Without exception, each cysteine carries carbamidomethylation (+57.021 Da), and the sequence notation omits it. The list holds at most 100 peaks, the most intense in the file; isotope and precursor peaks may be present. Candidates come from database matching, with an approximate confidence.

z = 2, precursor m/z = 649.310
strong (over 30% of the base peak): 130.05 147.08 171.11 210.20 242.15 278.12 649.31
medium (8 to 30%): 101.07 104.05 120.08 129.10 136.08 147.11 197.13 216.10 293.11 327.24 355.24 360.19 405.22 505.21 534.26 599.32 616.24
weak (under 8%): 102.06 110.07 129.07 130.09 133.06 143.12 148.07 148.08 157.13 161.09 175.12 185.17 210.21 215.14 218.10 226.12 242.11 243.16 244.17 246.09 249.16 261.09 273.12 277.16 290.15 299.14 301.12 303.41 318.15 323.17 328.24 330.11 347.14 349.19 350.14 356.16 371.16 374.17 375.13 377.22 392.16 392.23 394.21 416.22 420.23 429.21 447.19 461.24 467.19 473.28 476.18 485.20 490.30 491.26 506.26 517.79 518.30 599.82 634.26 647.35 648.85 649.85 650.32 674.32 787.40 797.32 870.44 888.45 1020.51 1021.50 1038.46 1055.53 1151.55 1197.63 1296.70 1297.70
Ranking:
* IGAIYEGTTNMQ: 99%
Modified residues: none | Chemical formula: C55H88N14O20S | Theoretical neutral mass: 1296.6020 Da | Matched intensity: 60% | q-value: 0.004 | Order not shown by the fragments: I1-G2, G7-T9
What each peak is:
101.07: immonium Q
102.06: immonium E
104.05: immonium M
129.07: y1-18
130.05: y1-17
136.08: immonium Y
143.12: a2
147.08: y1
148.08: y1+i
171.11: b2
216.10: int(TN)
218.10: int(NM-28)
242.15: b3
243.16: b3+i
246.09: int(NM)
249.16: int(IY-28)
261.09: y2-17
277.16: int(IY)
278.12: y2
293.11: int(YE)
327.24: a4
328.24: a4+i
347.14: int(TNM)
350.14: int(YEG)
355.24: b4
374.17: int(GTTN)
375.13: y3-17
392.16: y3
405.22: int(GAIY)
476.18: y4-17
490.30: a5
518.30: b5
634.26: y6-17
647.35: b6
649.31: p^2
787.40: b8-18
888.45: b9-18
1020.51: b10
1021.50: b10+i
1038.46: y9-18
1151.55: b11

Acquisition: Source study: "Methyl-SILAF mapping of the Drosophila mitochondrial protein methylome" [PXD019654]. The sample comes from Drosophila melanogaster. Proteolytic enzyme: trypsin. The method of fragmentation was HCD.